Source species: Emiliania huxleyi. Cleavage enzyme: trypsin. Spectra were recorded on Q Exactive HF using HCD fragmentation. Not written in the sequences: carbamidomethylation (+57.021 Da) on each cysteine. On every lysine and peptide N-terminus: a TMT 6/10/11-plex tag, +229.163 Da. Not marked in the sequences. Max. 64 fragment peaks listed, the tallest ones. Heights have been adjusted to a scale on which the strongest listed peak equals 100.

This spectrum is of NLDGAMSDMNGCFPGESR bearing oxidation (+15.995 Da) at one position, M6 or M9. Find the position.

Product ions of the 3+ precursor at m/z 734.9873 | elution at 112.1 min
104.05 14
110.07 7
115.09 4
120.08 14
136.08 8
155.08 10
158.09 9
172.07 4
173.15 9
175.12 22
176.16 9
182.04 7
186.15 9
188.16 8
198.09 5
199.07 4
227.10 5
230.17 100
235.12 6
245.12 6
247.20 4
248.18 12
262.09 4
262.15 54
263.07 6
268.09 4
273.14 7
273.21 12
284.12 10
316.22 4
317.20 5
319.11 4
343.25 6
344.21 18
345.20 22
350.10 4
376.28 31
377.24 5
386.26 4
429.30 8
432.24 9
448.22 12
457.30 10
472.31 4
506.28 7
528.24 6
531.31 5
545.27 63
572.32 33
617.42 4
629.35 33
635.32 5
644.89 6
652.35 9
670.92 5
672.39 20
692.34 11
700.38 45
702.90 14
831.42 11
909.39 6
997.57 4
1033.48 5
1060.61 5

b6 at 831.42 and b8 at 1033.48 can be explained by M9 but not by M6. The position is M9, as in NLDGAMSDM(ox)NGCFPGESR.

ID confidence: 99%
Annotation: 104.05: imm M; 120.08: imm F; 155.08: internal PG; 158.09: y1-NH3; 172.07: internal NG; 175.12: y1; 230.17: tag ion; 245.12: y2-NH3; 262.09: internal M(ox)N; 262.15: y2; 263.07: internal DM(ox); 273.14: y5++; 284.12: internal PGE; 316.22: a1; 319.11: internal M(ox)NG; 344.21: b1; 350.10: internal SDM(ox); 429.30: a2; 448.22: y4; 457.30: b2; 528.24: y5-NH3; 545.27: y5; 572.32: b3; 629.35: b4; 672.39: a5; 692.34: y6; 700.38: b5; 831.42: b6; 909.39: y8; 1033.48: b8